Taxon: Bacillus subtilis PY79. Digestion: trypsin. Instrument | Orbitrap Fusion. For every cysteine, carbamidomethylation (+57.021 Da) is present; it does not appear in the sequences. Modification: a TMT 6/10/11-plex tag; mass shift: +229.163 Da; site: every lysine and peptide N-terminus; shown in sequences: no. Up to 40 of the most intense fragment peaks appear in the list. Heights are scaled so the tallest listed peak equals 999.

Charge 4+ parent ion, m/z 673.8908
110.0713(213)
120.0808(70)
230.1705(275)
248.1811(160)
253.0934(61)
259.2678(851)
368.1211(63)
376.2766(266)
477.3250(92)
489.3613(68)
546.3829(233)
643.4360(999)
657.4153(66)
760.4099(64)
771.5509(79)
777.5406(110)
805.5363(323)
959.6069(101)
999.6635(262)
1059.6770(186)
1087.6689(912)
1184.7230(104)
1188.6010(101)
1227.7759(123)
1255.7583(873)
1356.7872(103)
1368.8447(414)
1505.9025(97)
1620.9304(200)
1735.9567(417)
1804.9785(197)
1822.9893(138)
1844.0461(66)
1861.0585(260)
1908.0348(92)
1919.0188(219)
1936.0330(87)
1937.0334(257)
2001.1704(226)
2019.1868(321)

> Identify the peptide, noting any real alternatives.
KAFPGQPAIHDDSNIPGLK
Estimated confidence: 99%
Other candidates: none in contention

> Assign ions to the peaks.
imm. H at 110.07; imm. F at 120.08; whole tag at 230.17; HD internal at 253.09; HDD internal at 368.12; y1 at 376.28; y2 at 489.36; y3 at 546.38; y4 at 643.44; a3 at 777.54; b3 at 805.54; b5 at 959.61; a6 at 1059.68; b6 at 1087.67; b7 at 1184.72; b8 at 1255.76; b9 at 1368.84; b10 at 1505.90; b11 at 1620.93; b12 at 1735.96; b13-H2O at 1804.98; b13 at 1822.99; b14-H2O at 1919.02; b14 at 1937.03

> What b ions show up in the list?
b3, b5, b6, b7, b8, b9, b10, b11, b12, b13 and b14.

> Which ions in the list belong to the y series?
y1, y2, y3 and y4.

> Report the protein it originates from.
Probable NADH-dependent flavin oxidoreductase YqiG (yqiG, P54524), residues 70 to 88.

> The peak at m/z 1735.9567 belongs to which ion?
mz=1735.9567; ion=b12; description=the first 12 residues (KAFPGQPAIHDD), charge 1+